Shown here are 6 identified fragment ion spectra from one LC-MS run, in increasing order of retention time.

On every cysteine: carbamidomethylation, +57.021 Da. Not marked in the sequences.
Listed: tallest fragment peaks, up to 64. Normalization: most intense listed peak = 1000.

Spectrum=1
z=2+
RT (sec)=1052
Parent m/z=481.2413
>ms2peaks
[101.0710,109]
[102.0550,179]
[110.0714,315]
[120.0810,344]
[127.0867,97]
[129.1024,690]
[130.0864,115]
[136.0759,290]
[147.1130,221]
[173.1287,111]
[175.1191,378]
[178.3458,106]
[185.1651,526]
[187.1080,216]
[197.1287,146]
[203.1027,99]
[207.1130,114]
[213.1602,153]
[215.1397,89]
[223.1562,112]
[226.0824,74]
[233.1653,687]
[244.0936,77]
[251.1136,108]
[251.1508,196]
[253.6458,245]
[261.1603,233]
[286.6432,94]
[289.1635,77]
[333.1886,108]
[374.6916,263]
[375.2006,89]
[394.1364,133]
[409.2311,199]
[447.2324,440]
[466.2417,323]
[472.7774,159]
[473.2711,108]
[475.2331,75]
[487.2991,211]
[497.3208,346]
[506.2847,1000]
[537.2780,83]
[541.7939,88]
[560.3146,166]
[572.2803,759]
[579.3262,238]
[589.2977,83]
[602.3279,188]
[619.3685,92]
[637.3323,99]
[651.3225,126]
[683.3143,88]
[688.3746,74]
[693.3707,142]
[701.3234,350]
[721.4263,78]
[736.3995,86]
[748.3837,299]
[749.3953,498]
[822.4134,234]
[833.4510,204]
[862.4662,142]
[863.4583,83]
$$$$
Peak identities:
175.1191 → y1 +R
289.1635 → y2 +N
475.2331 → y4 +GE
572.2803 → y5 +P
286.6432 → y5(2+)
701.3234 → y6 +E
261.1603 → b2 +FI
683.3143 → y6-H2O
233.1653 → a2
102.0550 → imm(E)
120.0810 → imm(F)
Possible identities:
  FIEPGENR 0.95
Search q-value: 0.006
Residues whose order the peaks leave open: F1-I2, G5-E6
Looks chimeric with: HITNINELPPHR (3+, m/z 480.93): b2 251.1508, y3 409.2311, b4 466.2417, y4 506.2847, b5 579.3262, y5 619.3685, b6 693.3707, b7 822.4134

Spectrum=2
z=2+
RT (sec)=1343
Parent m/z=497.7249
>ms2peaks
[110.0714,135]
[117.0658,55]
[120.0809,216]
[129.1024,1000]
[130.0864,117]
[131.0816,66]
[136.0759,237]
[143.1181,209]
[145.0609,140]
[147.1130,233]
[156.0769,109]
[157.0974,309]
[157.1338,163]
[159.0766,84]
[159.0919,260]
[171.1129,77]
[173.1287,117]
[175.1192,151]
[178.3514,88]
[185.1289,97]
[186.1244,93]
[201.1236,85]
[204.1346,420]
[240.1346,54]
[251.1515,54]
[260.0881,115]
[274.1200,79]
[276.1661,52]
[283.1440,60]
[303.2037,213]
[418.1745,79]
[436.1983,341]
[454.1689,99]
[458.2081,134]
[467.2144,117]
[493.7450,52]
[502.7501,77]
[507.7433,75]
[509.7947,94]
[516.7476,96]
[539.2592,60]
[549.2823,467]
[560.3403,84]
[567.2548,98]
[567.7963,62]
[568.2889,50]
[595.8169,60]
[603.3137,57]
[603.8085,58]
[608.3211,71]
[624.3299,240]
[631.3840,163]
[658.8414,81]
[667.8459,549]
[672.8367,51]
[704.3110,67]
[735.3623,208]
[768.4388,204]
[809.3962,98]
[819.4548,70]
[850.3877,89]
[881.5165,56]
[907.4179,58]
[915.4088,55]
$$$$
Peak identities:
175.1192 → y1 +R
276.1661 → y2 +T
436.1983 → y3 +C
549.2823 → y4 +I
735.3623 → y5 +W
850.3877 → y6 +D
907.4179 → y7 +G
145.0609 → b2 +SG
260.0881 → b3 +D
117.0658 → a2
159.0919 → imm(W)
Possible identities:
  SGDWICTR 0.99
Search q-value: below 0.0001
Residues whose order the peaks leave open: none

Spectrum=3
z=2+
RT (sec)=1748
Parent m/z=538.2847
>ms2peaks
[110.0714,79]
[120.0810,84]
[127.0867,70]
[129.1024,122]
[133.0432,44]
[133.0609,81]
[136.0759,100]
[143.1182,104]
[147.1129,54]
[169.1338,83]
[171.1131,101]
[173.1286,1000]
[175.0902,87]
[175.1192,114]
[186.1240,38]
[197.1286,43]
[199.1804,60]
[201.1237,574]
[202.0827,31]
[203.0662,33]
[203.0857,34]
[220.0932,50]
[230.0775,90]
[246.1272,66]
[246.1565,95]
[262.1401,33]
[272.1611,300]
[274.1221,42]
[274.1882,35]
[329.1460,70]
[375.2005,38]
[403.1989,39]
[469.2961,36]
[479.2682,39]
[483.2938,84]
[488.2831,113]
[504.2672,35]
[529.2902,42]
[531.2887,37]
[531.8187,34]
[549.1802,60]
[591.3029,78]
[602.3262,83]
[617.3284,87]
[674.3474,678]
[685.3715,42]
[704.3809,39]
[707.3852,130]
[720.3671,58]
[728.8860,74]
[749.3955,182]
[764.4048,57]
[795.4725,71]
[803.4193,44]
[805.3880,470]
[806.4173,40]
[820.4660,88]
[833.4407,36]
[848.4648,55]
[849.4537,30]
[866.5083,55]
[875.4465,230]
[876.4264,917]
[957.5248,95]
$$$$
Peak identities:
147.1129 → y1 +K
262.1401 → y2 +D
504.2672 → y4 +LE
591.3029 → y5 +S
704.3809 → y6 +L
875.4465 → y8 +GN
201.1237 → b2 +SL
129.1024 → y1-H2O
173.1286 → a2
Possible identities:
  SLGNLSLEDK 0.99
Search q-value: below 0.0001
Residues whose order the peaks leave open: S1-L2, G3-N4, L7-E8
Looks chimeric with: SLAMGELEAR (2+, m/z 538.77): y1 175.1192, y2 246.1565, b3 272.1611, y3 375.2005, b4 403.1989, y4 488.2831, y5 617.3284, y6 674.3474, y7 805.3880, y8 876.4264

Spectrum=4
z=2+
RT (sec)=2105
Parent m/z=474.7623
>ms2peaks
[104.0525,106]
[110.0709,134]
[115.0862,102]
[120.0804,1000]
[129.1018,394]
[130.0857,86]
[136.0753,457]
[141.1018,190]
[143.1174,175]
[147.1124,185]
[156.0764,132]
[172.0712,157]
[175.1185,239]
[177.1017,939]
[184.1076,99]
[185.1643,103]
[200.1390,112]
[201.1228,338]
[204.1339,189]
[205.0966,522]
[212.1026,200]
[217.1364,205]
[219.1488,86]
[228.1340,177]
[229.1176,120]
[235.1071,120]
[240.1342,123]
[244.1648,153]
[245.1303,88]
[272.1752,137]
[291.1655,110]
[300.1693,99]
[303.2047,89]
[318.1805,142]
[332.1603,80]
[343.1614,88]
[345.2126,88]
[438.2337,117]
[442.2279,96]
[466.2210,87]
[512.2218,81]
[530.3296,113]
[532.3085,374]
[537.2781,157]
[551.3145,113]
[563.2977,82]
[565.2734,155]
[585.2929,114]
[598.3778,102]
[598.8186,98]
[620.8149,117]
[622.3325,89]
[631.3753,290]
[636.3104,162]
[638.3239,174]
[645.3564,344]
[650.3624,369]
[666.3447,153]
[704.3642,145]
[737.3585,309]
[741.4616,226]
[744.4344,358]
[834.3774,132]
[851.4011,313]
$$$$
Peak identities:
147.1124 → y1 +K
204.1339 → y2 +G
303.2047 → y3 +V
530.3296 → y5 +LN
645.3564 → y6 +D
744.4344 → y7 +V
205.0966 → b2 +GF
129.1018 → y1-H2O
130.0857 → y1-NH3
177.1017 → a2
343.1614 → internal DLN
442.2279 → internal VDLN
120.0804 → imm(F)
Possible identities:
  GFVDLNVGK 0.99
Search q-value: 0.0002
Residues whose order the peaks leave open: G1-F2, L5-N6

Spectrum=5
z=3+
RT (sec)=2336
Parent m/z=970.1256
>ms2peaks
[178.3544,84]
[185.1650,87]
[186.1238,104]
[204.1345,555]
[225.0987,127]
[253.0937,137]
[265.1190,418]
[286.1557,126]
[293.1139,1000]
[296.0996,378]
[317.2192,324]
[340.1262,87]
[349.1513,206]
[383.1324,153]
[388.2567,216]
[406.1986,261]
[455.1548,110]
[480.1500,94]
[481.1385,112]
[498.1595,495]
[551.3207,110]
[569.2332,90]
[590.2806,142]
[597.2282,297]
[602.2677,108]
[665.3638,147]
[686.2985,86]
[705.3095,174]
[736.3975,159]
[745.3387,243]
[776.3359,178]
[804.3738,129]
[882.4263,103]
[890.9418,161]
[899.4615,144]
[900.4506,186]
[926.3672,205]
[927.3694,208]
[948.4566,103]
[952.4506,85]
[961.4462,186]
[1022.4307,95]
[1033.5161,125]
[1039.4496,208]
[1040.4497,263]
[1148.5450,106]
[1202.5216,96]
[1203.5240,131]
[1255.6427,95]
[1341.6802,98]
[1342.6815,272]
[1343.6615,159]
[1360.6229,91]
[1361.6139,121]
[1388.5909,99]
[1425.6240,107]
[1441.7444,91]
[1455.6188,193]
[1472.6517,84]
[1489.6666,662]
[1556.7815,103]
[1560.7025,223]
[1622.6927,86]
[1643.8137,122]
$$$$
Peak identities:
590.2806 → y5
705.3095 → y6 +D
804.3738 → y7 +V
1033.5161 → y9 +TK
1148.5450 → y10 +D
1489.6666 → y13 +PED
745.3387 → y13(2+)
1560.7025 → y14 +A
293.1139 → b2 +YE
406.1986 → b3 +I
1472.6517 → y13-NH3
265.1190 → a2
686.2985 → internal PEDDTK
Possible identities:
  YEIVNGTTEVELAPEDDTKVDQGEEK 0.90
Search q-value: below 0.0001
Residues whose order the peaks leave open: Y1-E2, V4-L12, P14-D16, T18-K19, Q22-K26

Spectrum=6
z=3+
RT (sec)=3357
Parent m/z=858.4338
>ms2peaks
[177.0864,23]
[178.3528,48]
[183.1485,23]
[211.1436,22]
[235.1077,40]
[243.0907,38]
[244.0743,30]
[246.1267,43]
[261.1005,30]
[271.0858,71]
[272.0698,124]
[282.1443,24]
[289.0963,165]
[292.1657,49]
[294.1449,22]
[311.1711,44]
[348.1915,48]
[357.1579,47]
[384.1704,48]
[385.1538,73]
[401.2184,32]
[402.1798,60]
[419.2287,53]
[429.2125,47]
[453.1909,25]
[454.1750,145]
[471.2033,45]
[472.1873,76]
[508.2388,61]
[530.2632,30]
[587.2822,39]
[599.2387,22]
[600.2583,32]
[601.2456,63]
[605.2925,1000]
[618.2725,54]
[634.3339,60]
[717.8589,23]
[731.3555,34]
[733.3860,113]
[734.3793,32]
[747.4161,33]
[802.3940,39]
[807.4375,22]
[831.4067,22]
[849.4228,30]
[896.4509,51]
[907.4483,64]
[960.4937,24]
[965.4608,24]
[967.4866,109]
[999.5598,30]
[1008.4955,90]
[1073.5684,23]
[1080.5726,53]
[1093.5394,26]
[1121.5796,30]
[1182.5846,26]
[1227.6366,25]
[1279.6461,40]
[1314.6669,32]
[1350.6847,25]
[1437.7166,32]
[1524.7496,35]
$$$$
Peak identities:
634.3339 → y6
747.4161 → y7 +L
907.4483 → y8 +C
1008.4955 → y9 +T
1121.5796 → y10 +L
1279.6461 → y12 +GT
1350.6847 → y13 +A
1437.7166 → y14 +S
1524.7496 → y15 +S
831.4067 → y16(2+) +H
211.1436 → b2 +LP
717.8589 → b14-H2O(2+)
183.1485 → a2
Possible identities:
  LPMENTLIHSSAGTLTCLSMAGIR 0.90
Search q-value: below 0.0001
Residues whose order the peaks leave open: L1-P2, M3-I8, G13-T14, S19-R24

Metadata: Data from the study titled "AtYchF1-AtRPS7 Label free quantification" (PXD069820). The sample was obtained from Arabidopsis thaliana. Sample conditions: material: whole seedlings; time: 11 days old. Proteolysis was carried out with trypsin. These are HCD spectra acquired on Orbitrap Fusion Lumos.